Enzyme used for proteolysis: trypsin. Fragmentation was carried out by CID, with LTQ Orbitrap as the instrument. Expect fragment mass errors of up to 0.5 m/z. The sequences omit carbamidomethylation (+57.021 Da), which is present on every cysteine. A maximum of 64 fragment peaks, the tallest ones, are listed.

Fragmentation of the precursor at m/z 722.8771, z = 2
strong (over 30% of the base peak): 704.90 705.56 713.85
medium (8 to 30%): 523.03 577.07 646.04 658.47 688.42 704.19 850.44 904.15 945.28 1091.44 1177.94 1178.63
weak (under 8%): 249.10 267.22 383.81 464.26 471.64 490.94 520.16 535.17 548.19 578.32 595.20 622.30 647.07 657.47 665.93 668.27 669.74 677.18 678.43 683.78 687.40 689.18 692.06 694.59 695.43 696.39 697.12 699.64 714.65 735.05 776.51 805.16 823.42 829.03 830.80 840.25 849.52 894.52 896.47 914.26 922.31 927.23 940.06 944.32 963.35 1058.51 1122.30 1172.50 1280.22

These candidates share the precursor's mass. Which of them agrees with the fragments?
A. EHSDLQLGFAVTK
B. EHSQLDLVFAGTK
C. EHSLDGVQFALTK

Option B.

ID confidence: firm, 99%
Labelled peaks:
mz,ion
249.10,b2-H2O
523.03,y5
577.07,b5-H2O
595.20,b5
622.30,y6
658.47,y12++
692.06,b6-H2O
713.85,precursor-H2O++
805.16,b7-H2O
823.42,b7
850.44,y8
904.15,b8-H2O
922.31,b8
945.28,y9-H2O
963.35,y9
1091.44,y10
1122.30,b10-H2O
1178.63,y11